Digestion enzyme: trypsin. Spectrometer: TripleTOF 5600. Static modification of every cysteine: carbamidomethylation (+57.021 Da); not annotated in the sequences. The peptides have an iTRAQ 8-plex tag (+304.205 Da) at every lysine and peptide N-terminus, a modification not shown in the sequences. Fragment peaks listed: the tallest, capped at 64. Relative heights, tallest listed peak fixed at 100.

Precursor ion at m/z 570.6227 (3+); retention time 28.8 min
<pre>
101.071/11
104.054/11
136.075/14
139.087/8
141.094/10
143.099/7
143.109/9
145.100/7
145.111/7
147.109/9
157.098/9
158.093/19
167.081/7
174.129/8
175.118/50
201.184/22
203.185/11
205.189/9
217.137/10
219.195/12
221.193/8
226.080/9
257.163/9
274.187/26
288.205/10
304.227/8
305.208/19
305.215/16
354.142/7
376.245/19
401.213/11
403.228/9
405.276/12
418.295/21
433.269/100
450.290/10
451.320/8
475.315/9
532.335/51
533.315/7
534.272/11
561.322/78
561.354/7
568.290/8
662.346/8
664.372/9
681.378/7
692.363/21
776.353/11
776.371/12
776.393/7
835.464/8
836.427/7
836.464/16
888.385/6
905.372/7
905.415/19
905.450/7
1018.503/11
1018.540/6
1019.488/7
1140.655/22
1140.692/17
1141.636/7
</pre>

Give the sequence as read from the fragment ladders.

The neutral mass is 1708.846 Da for the 3+ precursor at m/z 570.6227.

Start at 19.018 (water plus a proton) and follow the y series from the C-terminus:
y1 175.118: +156.100 = R
y2 274.187: +99.069 = V
y3 403.228: +129.041 = E
y4 534.272: +131.044 = M
y6 776.371: +242.099 = a gap, perhaps N + Q
y7 905.415: +129.044 = E
y8 1018.503: +113.088 = L/I
Going from the last y ion to the whole peptide (MH+): 691.35 = a gap (residues unknown)

Start at 1.007 (a proton) and follow the b series from the N-terminus:
b1 433.269: +432.262 = Q with the terminal +304.21
b2 561.322: +128.053 = Q
b3 692.363: +131.041 = M

These singly charged ions give only part of the sequence: QQMLE(242.099 Da)MEVR. Leu and Ile weigh the same, so both are written L.

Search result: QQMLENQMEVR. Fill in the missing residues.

242.099 Da is NQ, whose residues add up to 242.102.
Its calculated mass is 1708.854 Da, and the precursor gives 1708.846.

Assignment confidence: almost certain
Assigned peaks: 175.118 y1; 274.187 y2; 403.228 y3; 534.272 y4; 776.371 y6; 905.415 y7; 1018.503 y8; 433.269 b1; 561.322 b2; 692.363 b3; 158.093 y1-NH3; 257.163 y2-NH3; 888.385 y7-NH3; 405.276 a1; 664.372 a3; 101.071 immonium Q; 104.054 immonium M; 305.215 intact tag